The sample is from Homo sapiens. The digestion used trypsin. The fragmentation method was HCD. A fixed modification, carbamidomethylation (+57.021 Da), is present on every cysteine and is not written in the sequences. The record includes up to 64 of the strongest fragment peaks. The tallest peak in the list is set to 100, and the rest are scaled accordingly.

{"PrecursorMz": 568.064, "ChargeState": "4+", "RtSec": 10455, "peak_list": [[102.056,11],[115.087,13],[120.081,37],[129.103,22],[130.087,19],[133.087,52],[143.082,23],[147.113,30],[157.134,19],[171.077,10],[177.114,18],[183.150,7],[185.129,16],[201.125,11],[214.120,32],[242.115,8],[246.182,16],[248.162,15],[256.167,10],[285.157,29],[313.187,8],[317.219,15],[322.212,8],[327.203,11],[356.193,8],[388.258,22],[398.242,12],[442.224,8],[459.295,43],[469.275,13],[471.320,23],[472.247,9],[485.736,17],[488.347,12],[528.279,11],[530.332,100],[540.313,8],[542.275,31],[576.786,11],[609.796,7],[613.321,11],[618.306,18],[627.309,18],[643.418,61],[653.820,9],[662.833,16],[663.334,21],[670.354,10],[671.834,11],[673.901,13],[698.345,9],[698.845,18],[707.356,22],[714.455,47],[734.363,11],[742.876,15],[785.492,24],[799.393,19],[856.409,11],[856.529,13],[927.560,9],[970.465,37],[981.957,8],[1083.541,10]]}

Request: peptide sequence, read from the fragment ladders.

The neutral mass of the precursor (m/z 568.064, 4+) is 2268.227 Da.

y-ion series, C-terminus onward, starting at 19.018 (water plus a proton):
y1 147.113: +128.095 = K
y2 246.182: +99.069 = V
y3 317.219: +71.037 = A
y4 388.258: +71.039 = A
y5 459.295: +71.037 = A
y6 530.332: +71.037 = A
y7 643.418: +113.086 = L/I
y8 714.455: +71.037 = A
y9 785.492: +71.037 = A
y10 856.529: +71.037 = A
y11 927.560: +71.031 = A
Last y ion to whole peptide (MH+): 1341.67 = an unassigned stretch

Reading from the N-terminal end, the b series starts at a proton (1.007):
b? 670.354: +669.347 = an unassigned stretch
b? 799.393: +129.039 = E
b? 856.409: +57.016 = G
b? 970.465: +114.056 = N
b? 1083.541: +113.076 = L/I

b 1083.541 plus y 927.560 differs from the neutral mass plus two protons by 259.14 = a gap consistent with K + M

Partial sequence: (669.347 Da)EGNL(259.14 Da)AAAALAAAAVK. Read L as L or I.

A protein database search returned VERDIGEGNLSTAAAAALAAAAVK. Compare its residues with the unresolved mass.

- VERDIG: calculated 669.345, observed 669.347
- STA: calculated 259.117, observed 259.14
Whole peptide: calculated 2268.207 Da, measured 2268.227.

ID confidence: 99%
Assignments: y1 147.113, y2 246.182, y3 317.219, y4 388.258, y5 459.295, y6 530.332, y7 643.418, y7^2+ 322.212, y8 714.455, y9 785.492, y10 856.529, y11 927.560, b6 670.354, b7 799.393, b8 856.409, b9 970.465, b9^2+ 485.736, b10 1083.541, b10^2+ 542.275, b13^2+ 671.834, b14^2+ 707.356, b15^2+ 742.876, y1-H2O 129.103, y1-NH3 130.087, b4-NH3^2+ 242.115, b11-H2O^2+ 576.786, b12-H2O^2+ 627.309, b13-H2O^2+ 662.833, b14-H2O^2+ 698.345, b14-NH3^2+ 698.845, b15-NH3^2+ 734.363, a2 201.125, internal AA-CO 115.087, internal AA 143.082, internal AL-CO 157.134, internal AL 185.129, internal AAA 214.120, internal AAL 256.167, internal GNL 285.157, internal AAAV 313.187, internal AAAL 327.203, imm. E 102.056, b13-H2O^2+ iso1 663.334